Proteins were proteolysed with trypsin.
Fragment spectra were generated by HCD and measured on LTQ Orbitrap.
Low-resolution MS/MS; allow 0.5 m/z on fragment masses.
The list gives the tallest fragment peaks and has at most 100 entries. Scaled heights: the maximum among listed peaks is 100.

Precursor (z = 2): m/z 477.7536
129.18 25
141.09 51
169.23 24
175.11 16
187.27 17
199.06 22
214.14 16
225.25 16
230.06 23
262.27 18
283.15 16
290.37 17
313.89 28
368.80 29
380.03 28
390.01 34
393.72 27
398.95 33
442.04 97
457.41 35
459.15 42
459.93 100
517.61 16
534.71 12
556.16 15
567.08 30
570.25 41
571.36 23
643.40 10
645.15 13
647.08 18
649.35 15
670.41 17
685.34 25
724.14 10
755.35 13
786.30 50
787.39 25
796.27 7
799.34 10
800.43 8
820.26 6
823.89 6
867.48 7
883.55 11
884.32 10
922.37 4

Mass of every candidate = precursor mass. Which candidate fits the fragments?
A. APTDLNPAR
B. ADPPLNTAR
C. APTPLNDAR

Candidate A. The number of matched b and y ions is 9 for A, 4 for B and 7 for C.

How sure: 0.99
Peaks accounted for: a(2) = 141.09 | b(2) = 169.23 | y(1) = 175.11 | y(7)++ = 393.72 | y(8)++ = 442.04 | y(4) = 457.41 | y(5) = 570.25 | y(6) = 685.34 | y(7) = 786.30 | y(7) 13C = 787.39 | y(8) = 883.55